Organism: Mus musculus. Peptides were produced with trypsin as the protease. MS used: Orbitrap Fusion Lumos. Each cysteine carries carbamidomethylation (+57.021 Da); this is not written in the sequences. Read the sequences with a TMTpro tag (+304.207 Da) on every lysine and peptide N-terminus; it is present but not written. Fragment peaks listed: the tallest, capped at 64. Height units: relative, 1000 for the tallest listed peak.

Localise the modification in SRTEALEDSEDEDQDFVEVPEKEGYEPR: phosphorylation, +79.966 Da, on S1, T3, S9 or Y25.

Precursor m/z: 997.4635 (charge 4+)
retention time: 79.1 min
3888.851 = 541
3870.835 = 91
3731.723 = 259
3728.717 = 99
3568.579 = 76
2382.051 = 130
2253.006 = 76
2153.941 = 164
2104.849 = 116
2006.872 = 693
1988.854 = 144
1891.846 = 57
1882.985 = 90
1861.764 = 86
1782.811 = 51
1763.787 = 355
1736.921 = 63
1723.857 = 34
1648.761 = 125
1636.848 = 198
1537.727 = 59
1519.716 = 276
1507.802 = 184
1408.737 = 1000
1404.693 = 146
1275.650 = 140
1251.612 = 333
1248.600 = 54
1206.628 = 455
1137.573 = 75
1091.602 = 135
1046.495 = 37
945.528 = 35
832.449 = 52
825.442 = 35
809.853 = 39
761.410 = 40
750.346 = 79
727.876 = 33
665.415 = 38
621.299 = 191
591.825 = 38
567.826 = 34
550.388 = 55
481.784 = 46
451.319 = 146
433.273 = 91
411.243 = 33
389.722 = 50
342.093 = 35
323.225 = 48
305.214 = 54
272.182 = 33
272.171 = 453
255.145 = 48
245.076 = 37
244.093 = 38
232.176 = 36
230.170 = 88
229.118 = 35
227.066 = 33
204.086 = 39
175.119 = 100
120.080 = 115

The position is S9, as in SRTEALEDS[+79.9663]EDEDQDFVEVPEKEGYEPR. Agreement with b4(2+) at 389.722, b7 at 1091.602 and b8 at 1206.628 is found for S9 but not for T3. Localization to S9 is in line with b4(2+) at 389.722, b7 at 1091.602 and b8 at 1206.628; localization to S1 is not. Supporting ion data: y5 at 621.299, y9 at 1408.737 and y11 at 1636.848. Fit: S9, not Y25.

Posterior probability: 0.99
Assigned peaks: 120.080 = immonium F, 175.119 = y1, 227.066 = int(ED-18), 229.118 = int(VE), 244.093 = int(DQ), 245.076 = int(ED), 255.145 = y2-17, 272.171 = y2, 305.214 = intact tag, 389.722 = b4(2+), 481.784 = b6(2+), 591.825 = y7(2+), 621.299 = y5, 750.346 = y6, 761.410 = b4-17, 832.449 = b5-17, 945.528 = b6-17, 1091.602 = b7, 1206.628 = b8, 1275.650 = b9-98, 1404.693 = b10-98, 1408.737 = y9, 1507.802 = y10, 1519.716 = b11-98, 1636.848 = y11, 1648.761 = b12-98, 1763.787 = b13-98, 1861.764 = b13, 1882.985 = y13, 1891.846 = b14-98, 2006.872 = b15-98, 2104.849 = b15, 2153.941 = b16-98, 2253.006 = b17-98, 2382.051 = b18-98